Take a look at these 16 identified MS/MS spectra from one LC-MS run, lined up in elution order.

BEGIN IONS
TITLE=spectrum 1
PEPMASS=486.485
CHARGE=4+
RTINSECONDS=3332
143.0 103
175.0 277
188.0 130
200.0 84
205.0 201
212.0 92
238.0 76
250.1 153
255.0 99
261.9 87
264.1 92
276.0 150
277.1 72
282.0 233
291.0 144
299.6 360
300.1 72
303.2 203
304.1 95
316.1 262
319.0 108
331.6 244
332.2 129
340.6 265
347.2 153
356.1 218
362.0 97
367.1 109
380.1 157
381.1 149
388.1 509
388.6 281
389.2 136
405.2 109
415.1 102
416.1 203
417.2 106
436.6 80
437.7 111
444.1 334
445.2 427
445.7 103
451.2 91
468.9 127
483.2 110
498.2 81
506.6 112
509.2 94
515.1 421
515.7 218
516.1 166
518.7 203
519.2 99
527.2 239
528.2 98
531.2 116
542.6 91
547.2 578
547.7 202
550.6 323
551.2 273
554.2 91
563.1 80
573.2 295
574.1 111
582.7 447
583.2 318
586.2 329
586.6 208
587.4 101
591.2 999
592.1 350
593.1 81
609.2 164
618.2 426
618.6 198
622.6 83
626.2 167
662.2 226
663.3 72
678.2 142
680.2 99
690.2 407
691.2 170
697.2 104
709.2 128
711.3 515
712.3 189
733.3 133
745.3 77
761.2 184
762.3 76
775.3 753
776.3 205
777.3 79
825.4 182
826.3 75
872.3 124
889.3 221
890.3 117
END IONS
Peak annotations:
  175.0 y(1)
  300.1 b(3)-18
  303.2 y(2)
  445.2 y(7)^2+ or b(9)-18^2+
  531.2 y(4)
  547.2 y(9)^2+
  582.7 y(10)^2+
  591.2 b(5)-18
  592.1 b(5)-18 M+1
  609.2 b(5)
  618.2 y(11)^2+
  678.2 y(5)
  775.3 y(6)
  776.3 y(6) M+1
Possible peptides:
#1 EGMKYVAAGM[+15.9949]NPM[+15.9949]DLKR [0.99]

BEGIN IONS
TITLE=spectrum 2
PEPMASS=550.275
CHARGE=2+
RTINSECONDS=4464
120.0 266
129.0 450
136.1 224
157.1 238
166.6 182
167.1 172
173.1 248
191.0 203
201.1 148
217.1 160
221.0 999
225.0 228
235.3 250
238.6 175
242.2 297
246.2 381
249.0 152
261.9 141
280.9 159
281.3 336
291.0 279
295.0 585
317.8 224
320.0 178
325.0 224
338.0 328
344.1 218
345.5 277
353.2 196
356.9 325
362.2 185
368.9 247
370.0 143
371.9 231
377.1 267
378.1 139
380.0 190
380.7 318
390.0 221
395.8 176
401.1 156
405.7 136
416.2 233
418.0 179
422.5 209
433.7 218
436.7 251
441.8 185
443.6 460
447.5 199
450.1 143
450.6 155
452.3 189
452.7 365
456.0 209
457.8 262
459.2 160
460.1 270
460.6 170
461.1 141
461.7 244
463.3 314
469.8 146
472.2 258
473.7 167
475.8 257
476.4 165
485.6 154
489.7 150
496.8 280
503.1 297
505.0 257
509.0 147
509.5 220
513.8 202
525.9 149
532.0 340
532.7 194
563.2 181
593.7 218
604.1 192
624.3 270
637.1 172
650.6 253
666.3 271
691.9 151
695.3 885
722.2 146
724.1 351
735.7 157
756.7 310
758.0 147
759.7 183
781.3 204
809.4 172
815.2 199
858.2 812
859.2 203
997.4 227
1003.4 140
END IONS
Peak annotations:
  120.0 immonium F
  129.0 b(2)
  136.1 immonium Y
  242.2 b(3)
  291.0 y(3)
  362.2 y(4)
  624.3 y(6)
  695.3 y(7)
  809.4 b(8)
  858.2 y(8)
  859.2 y(8) M+1
Possible peptides:
#1 GAIYAFDASGK [0.99]

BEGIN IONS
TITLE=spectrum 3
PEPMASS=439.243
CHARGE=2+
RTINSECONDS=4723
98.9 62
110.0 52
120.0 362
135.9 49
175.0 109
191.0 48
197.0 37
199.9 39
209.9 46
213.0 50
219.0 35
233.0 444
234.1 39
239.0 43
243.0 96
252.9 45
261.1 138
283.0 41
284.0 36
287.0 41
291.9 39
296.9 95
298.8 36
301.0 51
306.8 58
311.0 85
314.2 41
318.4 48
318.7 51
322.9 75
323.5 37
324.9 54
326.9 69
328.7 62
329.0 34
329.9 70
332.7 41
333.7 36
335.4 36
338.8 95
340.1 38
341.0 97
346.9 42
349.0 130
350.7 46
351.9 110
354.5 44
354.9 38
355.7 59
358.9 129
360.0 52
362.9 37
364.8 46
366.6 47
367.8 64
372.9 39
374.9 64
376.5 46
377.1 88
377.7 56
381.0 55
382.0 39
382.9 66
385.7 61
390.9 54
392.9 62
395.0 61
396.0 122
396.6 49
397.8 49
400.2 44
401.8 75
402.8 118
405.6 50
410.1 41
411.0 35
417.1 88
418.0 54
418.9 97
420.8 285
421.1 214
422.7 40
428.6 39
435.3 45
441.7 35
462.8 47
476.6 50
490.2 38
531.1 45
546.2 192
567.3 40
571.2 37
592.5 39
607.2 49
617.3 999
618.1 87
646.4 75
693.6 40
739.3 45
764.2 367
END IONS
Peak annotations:
  120.0 immonium F
  175.0 y(1)
  233.0 a(2)
  243.0 b(2)-18
  261.1 b(2)
  287.0 y(2)-17
  314.2 b(3)-18
  400.2 y(3)-17
  417.1 y(3)
  546.2 y(4)
  617.3 y(5)
  618.1 y(5) M+1
  764.2 y(6)
Possible peptides:
#1 LFAELER [0.90]

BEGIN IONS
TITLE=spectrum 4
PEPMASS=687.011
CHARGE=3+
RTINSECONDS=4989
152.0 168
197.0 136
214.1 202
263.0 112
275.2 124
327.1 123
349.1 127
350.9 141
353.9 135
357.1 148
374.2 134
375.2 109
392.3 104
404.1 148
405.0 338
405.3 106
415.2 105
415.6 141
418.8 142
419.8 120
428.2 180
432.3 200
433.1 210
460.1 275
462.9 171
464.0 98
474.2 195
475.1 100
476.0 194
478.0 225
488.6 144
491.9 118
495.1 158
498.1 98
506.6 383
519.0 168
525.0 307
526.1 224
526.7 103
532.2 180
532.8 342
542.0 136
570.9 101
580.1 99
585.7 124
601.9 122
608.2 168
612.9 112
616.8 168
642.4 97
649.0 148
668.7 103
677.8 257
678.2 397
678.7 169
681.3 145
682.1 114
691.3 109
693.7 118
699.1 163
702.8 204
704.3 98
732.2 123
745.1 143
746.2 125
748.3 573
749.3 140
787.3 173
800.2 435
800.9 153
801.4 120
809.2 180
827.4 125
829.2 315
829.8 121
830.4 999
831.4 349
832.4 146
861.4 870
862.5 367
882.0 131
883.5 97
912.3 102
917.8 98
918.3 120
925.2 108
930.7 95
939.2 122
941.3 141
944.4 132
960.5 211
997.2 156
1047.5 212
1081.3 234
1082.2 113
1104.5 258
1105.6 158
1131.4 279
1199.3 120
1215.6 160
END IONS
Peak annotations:
  275.2 y(2)
  357.1 y(3)-17
  374.2 y(3)
  506.6 b(9)^2+
  580.1 b(5)-18
  616.8 y(12)^2+
  691.3 y(6)
  699.1 b(6)
  748.3 y(7)
  749.3 y(7) M+1
  809.2 b(7)-18
  861.4 y(8)
  862.5 y(8) M+1
  960.5 y(9)
  1047.5 y(10)
  1081.3 b(10)-18
  1082.2 b(10)-18 M+1
  1104.5 y(11)
  1105.6 y(11) M+1
Possible peptides:
#1 M[+15.9949]M[+15.9949]TSDTQQGSVIGAFVVKK [0.99]

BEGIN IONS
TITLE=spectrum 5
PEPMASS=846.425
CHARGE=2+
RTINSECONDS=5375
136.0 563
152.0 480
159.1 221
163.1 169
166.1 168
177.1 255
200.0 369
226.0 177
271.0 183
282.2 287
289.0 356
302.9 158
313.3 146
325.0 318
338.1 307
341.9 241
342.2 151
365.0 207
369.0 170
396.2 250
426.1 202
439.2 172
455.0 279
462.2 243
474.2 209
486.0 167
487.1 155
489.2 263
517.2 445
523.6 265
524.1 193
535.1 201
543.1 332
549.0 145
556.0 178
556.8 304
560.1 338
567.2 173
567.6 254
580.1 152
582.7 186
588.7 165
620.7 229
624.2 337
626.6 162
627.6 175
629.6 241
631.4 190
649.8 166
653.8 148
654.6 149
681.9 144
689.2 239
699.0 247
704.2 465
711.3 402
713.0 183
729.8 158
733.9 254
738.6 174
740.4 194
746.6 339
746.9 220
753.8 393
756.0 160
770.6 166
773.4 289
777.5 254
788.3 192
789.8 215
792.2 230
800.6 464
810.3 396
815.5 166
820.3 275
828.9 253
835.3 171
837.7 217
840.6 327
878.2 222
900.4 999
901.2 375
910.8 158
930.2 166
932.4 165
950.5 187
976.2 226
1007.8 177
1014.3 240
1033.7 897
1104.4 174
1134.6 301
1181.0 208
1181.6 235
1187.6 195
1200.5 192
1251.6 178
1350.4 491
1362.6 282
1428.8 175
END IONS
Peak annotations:
  136.0 immonium Y
  200.0 b(2)
  271.0 b(3)
  325.0 b(4)-17
  342.2 b(4)
  474.2 y(4)
  517.2 y(9)^2+
  631.4 a(7)
  711.3 y(13)^2+
  746.9 y(14)^2+
  773.4 y(7)
  837.7 prec-18^2+
  1033.7 y(9)
  1104.4 y(10)
  1200.5 b(12)-18
  1251.6 y(11)
  1350.4 y(12)
Possible peptides:
#1 QAAAVM[+15.9949]APYIDAAVER [0.95]
#2 AQAAVM[+15.9949]APYIDAAVER [0.05]

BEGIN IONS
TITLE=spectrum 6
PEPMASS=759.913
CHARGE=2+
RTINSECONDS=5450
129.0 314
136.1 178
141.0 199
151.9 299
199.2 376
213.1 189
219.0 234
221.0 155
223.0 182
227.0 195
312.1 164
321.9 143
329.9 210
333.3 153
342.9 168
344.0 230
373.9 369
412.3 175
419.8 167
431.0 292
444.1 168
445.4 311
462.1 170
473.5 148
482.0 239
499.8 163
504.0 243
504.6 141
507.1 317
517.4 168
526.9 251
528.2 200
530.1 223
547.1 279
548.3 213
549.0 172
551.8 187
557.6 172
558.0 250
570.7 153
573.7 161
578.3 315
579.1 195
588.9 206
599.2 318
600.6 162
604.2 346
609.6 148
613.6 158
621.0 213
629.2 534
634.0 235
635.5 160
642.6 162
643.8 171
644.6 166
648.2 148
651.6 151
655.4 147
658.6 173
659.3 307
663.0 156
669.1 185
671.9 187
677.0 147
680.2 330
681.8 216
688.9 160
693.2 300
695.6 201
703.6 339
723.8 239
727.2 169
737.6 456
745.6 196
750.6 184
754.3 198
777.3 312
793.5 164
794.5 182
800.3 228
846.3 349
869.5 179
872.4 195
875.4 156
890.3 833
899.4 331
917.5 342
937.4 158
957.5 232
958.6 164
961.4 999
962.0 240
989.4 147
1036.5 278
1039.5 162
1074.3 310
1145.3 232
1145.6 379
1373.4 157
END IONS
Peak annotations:
  129.0 y(1)-18
  199.2 a(2)
  227.0 b(2)
  373.9 b(3)
  530.1 y(5)-18 or a(5)
  558.0 b(5)
  629.2 b(6)
  703.6 y(13)^2+
  777.3 y(7)
  890.3 y(8)
  961.4 y(9)
  1074.3 y(10)
  1145.6 y(11)
Possible peptides:
#1 ILM[+15.9949]ALALTQTNDAK [0.99]

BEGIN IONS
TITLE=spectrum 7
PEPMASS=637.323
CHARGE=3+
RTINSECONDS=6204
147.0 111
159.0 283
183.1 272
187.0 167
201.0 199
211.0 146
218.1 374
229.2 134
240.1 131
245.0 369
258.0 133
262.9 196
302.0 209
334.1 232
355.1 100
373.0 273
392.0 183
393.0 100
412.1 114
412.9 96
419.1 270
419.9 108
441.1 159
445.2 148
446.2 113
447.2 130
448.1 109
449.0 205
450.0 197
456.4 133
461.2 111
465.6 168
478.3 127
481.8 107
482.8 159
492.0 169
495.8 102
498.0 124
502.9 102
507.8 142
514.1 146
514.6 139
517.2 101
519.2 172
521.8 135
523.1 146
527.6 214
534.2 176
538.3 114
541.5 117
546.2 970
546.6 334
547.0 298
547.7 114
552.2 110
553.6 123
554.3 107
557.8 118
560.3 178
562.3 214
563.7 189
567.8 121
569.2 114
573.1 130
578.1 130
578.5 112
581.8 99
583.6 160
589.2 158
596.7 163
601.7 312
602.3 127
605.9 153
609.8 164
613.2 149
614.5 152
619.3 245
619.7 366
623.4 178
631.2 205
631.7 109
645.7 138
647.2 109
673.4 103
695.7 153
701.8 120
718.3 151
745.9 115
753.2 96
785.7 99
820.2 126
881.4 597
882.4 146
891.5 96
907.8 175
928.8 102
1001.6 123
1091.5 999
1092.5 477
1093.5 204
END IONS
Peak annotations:
  147.0 y(1)
  218.1 y(2)
  240.1 b(3)-18
  258.0 b(3)
  373.0 b(4)
  461.2 y(4)
  546.2 y(10)^2+
  560.3 y(5)
  596.7 b(11)^2+
  647.2 y(6)
  695.7 y(13)^2+
  718.3 y(7)
  881.4 y(8)
  891.5 y(16)^2+
  1091.5 y(10)
  1092.5 y(10) M+1
Possible peptides:
#1 AGEDFEGIPIYASVKDAK [0.99]

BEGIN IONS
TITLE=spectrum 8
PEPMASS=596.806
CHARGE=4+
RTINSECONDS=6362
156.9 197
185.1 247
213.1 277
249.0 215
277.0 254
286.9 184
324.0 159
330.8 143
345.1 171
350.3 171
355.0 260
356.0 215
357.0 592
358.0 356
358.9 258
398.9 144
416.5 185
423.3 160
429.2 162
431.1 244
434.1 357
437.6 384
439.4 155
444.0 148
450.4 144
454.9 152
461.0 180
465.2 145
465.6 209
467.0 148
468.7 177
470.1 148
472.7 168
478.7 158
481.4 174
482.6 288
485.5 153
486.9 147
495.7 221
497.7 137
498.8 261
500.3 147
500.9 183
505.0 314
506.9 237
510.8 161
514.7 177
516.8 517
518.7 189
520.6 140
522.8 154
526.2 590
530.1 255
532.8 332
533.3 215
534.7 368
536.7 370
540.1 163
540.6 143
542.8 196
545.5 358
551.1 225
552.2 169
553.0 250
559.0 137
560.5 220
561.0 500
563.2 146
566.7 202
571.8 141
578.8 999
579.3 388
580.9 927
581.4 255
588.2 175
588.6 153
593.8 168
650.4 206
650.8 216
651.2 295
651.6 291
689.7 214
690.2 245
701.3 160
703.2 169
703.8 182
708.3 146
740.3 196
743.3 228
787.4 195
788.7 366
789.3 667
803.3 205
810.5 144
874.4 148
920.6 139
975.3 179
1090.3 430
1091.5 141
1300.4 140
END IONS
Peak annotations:
  249.0 a(2)
  277.0 b(2) or y(4)^2+
  330.8 b(6)^2+
  437.6 y(7)^2+ or y(3)
  542.8 b(10)^2+
  650.8 y(11)^2+
  701.3 y(12)^2+
  803.3 y(6)
  874.4 y(7)
  1090.3 y(9)
  1091.5 y(9) M+1
Possible peptides:
#1 M[+15.9949]EGGIRLPLTPLSEANHDYVR [0.99]

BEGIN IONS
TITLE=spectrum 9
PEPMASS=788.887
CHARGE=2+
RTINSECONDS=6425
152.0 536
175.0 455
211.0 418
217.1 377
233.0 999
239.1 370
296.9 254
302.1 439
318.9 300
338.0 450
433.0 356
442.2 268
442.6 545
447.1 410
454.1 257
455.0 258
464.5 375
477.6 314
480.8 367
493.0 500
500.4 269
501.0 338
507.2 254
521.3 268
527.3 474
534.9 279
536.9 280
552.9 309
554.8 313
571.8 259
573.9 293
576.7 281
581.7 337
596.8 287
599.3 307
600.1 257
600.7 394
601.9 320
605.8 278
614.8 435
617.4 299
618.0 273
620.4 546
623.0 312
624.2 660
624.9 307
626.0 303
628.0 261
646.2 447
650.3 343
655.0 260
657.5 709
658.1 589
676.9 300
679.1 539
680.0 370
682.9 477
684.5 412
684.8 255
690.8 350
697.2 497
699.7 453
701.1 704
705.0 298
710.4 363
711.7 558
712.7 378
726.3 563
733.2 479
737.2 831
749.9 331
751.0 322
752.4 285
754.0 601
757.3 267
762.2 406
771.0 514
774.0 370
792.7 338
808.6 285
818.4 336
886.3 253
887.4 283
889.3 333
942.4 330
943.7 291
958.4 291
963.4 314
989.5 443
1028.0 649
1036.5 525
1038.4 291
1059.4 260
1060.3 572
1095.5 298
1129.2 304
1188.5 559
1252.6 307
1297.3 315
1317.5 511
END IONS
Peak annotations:
  175.0 y(1)
  233.0 a(2)
  500.4 b(4)-18
  521.3 y(10)-18^2+
  889.3 y(8)
  1059.4 y(10)
  1188.5 y(11)
Possible peptides:
#1 M[+15.9949]LQEAVDSLLDNGR [0.90]

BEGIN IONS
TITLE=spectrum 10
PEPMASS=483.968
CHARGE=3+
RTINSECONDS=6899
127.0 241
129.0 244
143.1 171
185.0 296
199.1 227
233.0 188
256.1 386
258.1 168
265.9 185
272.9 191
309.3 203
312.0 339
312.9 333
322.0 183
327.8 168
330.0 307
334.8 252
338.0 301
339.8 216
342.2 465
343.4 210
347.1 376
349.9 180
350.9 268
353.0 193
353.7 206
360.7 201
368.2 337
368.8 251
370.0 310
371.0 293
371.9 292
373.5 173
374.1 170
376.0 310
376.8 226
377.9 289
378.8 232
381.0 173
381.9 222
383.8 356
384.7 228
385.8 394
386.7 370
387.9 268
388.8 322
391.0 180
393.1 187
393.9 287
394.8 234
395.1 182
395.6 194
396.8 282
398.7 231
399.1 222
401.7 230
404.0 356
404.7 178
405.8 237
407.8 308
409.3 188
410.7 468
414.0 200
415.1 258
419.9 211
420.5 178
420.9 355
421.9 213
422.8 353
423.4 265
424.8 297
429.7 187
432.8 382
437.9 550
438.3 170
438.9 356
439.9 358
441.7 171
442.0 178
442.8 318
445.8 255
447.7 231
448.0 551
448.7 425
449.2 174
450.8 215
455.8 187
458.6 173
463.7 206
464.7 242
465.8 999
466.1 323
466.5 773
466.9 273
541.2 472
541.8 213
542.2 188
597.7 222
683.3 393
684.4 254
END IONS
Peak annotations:
  143.1 b(2)
  256.1 b(3)
  327.8 b(7)^2+
  398.7 y(7)^2+
  432.8 b(9)^2+
  448.7 y(8)^2+
  541.2 y(10)^2+
  683.3 y(6)
Possible peptides:
#1 AALIDAVIPAAIRR [0.90]

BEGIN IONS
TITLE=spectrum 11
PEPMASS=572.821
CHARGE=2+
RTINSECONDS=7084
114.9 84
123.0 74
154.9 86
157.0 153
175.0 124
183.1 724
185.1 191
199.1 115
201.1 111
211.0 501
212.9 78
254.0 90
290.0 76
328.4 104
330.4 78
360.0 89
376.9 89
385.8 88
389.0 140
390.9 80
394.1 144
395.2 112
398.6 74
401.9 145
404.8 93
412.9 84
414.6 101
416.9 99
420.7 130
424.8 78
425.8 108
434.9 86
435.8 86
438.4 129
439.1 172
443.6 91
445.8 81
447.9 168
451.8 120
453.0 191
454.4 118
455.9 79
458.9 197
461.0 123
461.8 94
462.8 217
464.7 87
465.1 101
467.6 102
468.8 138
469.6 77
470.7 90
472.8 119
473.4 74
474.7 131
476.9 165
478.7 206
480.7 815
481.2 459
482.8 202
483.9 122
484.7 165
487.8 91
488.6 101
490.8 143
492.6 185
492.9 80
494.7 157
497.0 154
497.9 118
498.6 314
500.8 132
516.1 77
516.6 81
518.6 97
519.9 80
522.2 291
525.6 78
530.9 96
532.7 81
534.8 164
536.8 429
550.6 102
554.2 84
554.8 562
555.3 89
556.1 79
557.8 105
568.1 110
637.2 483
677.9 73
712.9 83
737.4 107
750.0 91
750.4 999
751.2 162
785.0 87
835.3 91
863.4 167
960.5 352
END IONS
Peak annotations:
  157.0 a(2) or y(1)-18
  175.0 y(1)
  185.1 b(2)
  480.7 y(8)^2+
  516.1 y(9)^2+
  522.2 y(4)
  637.2 y(5)
  750.4 y(6)
  751.2 y(6) M+1
  863.4 y(7)
  960.5 y(8)
Possible peptides:
#1 LAPILDAFER [0.99]

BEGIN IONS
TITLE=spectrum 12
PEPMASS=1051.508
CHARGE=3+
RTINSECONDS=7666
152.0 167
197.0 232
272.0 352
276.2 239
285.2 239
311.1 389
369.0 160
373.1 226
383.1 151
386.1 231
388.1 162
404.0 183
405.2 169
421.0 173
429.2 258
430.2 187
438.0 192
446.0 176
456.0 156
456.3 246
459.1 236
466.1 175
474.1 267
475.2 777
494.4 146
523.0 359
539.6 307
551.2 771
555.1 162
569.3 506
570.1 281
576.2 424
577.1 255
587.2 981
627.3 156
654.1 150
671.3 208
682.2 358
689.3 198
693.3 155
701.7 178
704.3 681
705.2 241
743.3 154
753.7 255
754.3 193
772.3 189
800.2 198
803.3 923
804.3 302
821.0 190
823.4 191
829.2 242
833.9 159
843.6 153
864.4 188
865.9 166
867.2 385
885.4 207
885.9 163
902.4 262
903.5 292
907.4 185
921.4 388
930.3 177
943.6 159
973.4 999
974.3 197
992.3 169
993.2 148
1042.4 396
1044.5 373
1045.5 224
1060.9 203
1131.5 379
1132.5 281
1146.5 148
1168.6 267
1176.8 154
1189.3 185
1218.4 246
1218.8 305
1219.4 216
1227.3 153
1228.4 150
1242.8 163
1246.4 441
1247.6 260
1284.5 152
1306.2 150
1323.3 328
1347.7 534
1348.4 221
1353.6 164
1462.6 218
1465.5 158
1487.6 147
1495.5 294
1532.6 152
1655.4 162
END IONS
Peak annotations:
  272.0 b(3)
  276.2 y(2)
  373.1 b(4)
  404.0 y(3)
  474.1 b(5)
  475.2 y(4)
  523.0 y(10)^2+
  576.2 y(5)
  587.2 b(6)
  704.3 y(6)
  705.2 y(6) M+1
  803.3 y(7)
  804.3 y(7) M+1
  885.4 b(9)
  902.4 y(8)
  903.5 b(17)^2+
  973.4 y(9)
  974.3 y(9) M+1
  1044.5 y(10)
  1045.5 y(10) M+1
  1131.5 y(11)
  1132.5 y(11) M+1
  1227.3 y(23)^2+
  1246.4 y(12)
  1247.6 y(12) M+1
  1347.7 y(13)
Possible peptides:
#1 EAATTLIGQGVDM[+15.9949]LM[+15.9949]QNTDSAAVVQTAQEK [0.99]

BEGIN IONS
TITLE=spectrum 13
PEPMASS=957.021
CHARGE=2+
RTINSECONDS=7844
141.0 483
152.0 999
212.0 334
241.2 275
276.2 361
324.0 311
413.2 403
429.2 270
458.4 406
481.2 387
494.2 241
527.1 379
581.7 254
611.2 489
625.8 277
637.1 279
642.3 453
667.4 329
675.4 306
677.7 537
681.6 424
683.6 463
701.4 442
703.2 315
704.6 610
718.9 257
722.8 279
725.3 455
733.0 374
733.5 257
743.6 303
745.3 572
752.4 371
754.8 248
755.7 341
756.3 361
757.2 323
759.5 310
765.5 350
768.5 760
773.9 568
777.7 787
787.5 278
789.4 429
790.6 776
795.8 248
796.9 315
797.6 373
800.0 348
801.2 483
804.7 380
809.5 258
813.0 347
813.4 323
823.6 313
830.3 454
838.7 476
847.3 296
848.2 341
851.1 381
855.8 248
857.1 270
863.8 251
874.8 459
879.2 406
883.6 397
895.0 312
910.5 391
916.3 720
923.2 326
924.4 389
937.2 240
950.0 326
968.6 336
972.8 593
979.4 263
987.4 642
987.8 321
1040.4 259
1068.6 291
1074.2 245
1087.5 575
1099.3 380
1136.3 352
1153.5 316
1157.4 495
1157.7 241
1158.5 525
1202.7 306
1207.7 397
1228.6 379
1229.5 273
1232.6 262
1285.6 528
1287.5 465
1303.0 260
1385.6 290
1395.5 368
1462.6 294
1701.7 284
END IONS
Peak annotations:
  494.2 y(9)^2+
  745.3 y(7)
  756.3 b(8)
  813.4 b(9)
  987.4 y(9)
  1157.4 y(11)
  1228.6 y(12)
  1229.5 y(12) M+1
  1285.6 y(13)
Possible peptides:
#1 STLLNVGAGLLEPSSGEIR [0.90]

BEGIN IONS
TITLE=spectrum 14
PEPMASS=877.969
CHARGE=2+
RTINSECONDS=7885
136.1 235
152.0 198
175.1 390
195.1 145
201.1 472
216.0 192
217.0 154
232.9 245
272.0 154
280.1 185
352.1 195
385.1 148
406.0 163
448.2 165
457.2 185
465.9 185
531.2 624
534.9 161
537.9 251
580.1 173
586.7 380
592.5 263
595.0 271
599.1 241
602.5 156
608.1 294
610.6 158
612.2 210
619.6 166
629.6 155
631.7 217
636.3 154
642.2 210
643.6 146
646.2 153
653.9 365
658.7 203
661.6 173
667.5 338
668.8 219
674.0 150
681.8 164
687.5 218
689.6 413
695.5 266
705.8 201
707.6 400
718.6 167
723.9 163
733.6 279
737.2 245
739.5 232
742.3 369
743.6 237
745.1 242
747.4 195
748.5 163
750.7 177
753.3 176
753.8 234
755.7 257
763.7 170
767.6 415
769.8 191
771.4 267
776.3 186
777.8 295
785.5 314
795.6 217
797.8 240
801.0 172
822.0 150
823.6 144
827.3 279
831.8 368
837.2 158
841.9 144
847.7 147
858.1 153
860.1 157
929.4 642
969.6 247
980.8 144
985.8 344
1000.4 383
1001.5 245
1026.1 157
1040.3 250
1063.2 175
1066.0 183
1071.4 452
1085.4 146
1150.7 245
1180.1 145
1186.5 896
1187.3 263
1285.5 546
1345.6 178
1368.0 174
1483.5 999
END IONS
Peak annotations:
  175.1 y(1)
  201.1 b(2)
  272.0 b(3)
  531.2 y(4)
  646.2 y(5)
  742.3 y(14)^2+
  745.1 y(6)
  777.8 y(15)^2+
  929.4 y(8)
  1000.4 y(9)
  1001.5 y(9) M+1
  1071.4 y(10)
  1186.5 y(11)
  1187.3 y(11) M+1
  1285.5 y(12)
  1483.5 y(14)
Possible peptides:
#1 SLAPTVDAAALVDNLER [0.99]

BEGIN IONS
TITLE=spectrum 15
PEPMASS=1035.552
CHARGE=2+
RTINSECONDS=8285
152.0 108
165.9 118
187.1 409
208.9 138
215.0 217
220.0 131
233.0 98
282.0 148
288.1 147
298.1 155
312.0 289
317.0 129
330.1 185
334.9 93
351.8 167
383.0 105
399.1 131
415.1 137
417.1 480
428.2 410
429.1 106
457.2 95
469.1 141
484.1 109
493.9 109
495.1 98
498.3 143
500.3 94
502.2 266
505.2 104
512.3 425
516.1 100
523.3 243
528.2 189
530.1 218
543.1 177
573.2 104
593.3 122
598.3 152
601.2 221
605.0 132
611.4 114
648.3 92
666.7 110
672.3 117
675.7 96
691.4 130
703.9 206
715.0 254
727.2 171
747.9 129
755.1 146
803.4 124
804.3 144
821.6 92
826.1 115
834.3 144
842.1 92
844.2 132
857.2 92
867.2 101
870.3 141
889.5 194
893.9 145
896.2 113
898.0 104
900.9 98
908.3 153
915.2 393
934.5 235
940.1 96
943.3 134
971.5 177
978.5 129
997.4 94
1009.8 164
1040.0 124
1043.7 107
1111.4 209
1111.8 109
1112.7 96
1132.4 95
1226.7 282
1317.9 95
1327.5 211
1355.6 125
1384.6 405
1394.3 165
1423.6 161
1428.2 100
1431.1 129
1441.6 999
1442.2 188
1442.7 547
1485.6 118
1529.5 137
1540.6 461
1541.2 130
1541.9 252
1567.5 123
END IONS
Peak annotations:
  187.1 a(2)
  215.0 b(2)
  312.0 b(3)-18
  330.1 b(3)
  399.1 b(4)-18
  417.1 b(4)
  428.2 y(4)
  429.1 y(4) M+1
  502.2 a(5)
  512.3 b(5)-18
  523.3 y(5)-18
  530.1 b(5)
  598.3 y(6)
  601.2 a(6)
  727.2 y(7)
  842.1 y(8)
  844.2 b(9)
  1111.4 y(11)
  1226.7 y(12)
  1327.5 y(13)
  1384.6 y(14)
  1423.6 y(15)-18
  1441.6 y(15)
  1529.5 b(16)
  1540.6 y(16)
Possible peptides:
#1 TLDSLVGGTDGVLDEGLPLAK [0.99]

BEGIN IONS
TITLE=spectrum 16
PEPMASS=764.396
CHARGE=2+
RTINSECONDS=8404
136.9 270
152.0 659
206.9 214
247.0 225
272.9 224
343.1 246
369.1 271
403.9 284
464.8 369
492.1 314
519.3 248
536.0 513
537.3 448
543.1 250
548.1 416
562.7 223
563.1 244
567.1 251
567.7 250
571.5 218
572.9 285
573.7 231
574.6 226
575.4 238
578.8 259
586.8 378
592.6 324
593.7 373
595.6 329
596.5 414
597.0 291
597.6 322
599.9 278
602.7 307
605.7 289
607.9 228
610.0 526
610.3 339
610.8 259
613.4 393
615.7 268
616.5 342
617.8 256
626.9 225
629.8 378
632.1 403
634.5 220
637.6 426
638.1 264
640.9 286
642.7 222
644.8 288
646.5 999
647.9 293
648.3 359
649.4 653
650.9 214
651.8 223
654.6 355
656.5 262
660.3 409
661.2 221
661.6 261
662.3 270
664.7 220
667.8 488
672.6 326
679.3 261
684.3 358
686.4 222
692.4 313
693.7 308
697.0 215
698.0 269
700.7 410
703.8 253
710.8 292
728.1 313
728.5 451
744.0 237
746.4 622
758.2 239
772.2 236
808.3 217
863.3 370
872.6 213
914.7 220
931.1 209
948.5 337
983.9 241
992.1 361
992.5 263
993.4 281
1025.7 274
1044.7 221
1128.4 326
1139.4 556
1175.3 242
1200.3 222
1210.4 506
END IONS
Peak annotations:
  536.0 y(4) or b(5)
  605.7 y(10)^2+
  649.4 y(5)
  662.3 y(11)^2+
  863.3 y(7)
  992.1 y(8) or b(9)
  1139.4 y(9)
  1210.4 y(10)
Possible peptides:
#1 FGIAFEDVLPTYR [0.90]

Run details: Sample origin: Cupriavidus necator H16. Enzymatic digestion was performed using trypsin. The experiment used Orbitrap Fusion Lumos as its mass spectrometer. Fragments were measured at unit resolution, so match them within 0.5 m/z.